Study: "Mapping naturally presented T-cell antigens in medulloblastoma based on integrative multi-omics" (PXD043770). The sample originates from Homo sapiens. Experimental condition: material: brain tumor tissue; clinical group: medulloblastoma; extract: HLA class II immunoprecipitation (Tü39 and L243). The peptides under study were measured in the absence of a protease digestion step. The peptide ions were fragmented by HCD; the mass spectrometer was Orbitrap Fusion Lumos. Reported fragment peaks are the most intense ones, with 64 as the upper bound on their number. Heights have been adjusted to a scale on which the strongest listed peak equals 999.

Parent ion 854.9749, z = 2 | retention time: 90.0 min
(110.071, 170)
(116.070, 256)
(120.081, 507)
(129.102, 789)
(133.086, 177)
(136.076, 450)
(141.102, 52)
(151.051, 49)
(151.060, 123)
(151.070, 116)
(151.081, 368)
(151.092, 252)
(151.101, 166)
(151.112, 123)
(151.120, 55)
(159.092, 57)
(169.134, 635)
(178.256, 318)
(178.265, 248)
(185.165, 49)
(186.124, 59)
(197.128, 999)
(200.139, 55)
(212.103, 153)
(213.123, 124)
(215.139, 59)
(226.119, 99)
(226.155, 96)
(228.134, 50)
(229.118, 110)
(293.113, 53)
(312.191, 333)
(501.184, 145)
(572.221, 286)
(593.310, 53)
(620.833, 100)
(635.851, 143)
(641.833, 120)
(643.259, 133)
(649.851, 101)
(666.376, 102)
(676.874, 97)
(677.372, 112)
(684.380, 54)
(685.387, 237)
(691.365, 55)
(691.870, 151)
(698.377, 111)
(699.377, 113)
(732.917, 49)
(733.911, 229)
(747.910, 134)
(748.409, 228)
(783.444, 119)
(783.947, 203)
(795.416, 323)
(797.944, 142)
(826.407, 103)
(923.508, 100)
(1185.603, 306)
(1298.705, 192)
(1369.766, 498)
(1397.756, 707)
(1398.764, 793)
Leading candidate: [Gln->pyro-Glu]-QIWRVEKFDLVPVP, probability 0.99
Modified residues: cyclisation to pyroglutamate on the N-terminus
Formula: C83H125N19O20
Theoretical neutral mass: 1707.9348 Da
Error: +0.2 ppm
Explained intensity: 44%
Precursor neutral mass: 1707.935 Da
Residues whose order the peaks leave open: Q1-V5, F8-D9
Interpreted peaks:
116.070 y(1)
215.139 y(2)
312.191 y(3)
666.376 b(5)
795.416 b(6)
923.508 b(7)
1185.603 b(9)
593.310 b(9)++
649.851 b(10)++
1397.756 b(11)
699.377 b(11)++
747.910 b(12)++
733.911 y(12)-H2O++
197.128 a(2)
1369.766 a(11)
120.081 Imm-F
159.092 Imm-W
748.409 b(12)++ 13C
1398.764 b(11) 13C